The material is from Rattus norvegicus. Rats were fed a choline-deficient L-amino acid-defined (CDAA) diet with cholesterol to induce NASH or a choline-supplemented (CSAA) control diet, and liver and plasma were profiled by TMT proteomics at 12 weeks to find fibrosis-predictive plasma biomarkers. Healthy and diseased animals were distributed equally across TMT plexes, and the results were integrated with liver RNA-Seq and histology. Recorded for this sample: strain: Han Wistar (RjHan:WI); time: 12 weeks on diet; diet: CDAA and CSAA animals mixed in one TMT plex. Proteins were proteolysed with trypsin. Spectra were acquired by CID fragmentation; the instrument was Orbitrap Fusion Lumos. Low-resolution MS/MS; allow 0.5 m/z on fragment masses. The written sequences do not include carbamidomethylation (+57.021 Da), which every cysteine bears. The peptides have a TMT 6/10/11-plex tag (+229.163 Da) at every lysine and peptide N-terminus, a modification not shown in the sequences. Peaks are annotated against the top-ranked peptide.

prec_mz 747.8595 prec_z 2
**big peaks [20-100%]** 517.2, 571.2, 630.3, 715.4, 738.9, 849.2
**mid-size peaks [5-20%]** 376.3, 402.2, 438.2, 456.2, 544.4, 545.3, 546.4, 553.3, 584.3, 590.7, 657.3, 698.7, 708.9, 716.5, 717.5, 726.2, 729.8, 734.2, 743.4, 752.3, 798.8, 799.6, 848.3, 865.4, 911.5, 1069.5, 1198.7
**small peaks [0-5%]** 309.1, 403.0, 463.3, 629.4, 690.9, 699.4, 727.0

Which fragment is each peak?
584.3: y5
752.3: y7
865.4: y8
402.2: b2
517.2: b3
630.3: b4
743.4: b5
911.5: b7
1069.5: b9
1198.7: b10
734.2: y7-H2O
715.4: a5
738.9: p-H2O²⁺

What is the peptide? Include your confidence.
1) GDDLLPAGTEDY [near certain, 99%]